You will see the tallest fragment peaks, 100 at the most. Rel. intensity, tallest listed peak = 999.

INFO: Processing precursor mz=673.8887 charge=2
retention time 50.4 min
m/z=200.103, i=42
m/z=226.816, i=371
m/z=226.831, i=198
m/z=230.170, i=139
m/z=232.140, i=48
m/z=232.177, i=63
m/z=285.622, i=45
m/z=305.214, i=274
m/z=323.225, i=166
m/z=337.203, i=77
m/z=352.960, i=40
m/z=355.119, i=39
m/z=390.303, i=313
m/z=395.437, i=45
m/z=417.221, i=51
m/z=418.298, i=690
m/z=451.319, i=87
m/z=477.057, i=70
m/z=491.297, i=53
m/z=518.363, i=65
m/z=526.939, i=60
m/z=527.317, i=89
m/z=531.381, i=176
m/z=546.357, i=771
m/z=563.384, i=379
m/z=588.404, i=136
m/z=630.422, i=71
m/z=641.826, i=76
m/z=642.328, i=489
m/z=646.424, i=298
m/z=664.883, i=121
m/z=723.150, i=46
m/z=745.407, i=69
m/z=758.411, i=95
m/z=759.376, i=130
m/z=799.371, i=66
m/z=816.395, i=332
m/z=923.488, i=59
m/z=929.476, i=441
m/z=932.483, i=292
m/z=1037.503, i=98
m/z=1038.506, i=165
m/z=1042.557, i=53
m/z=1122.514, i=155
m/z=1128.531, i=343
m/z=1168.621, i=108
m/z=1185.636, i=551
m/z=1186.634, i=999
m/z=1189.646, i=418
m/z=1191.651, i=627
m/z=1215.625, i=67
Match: (+304.21)-LLGPGSTGQGR (prob. 0.99)
PTMs: a TMTpro tag on the N-terminus | Molecular formula: C51[13C]7H100N16[15N]2O18 | Error: -0.7 ppm | Bond coverage: 5 of 10 | Order not shown by the fragments: P4-T7, G8-Q9, G10-R11
Fragment matches:
* 232.140 = y2
* 305.214 = cleaved tag
* 390.303 = a1
* 417.221 = y4
* 418.298 = b1
* 531.381 = b2
* 588.404 = b3
* 664.883 = p-H2O(2+)
* 759.376 = y8
* 799.371 = y9-NH3
* 816.395 = y9
* 929.476 = y10

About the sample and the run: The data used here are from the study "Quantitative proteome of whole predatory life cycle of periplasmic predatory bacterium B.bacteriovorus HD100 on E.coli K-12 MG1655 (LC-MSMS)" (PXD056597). The material is from Bdellovibrio bacteriovorus HD100. Sample conditions: strain: HD100 and K-12 MG1655; material: cell pellet; genotype: wild type; medium: Ca/HEPES buffer. Digestion was done with trypsin. Spectrometer: Orbitrap Fusion Lumos.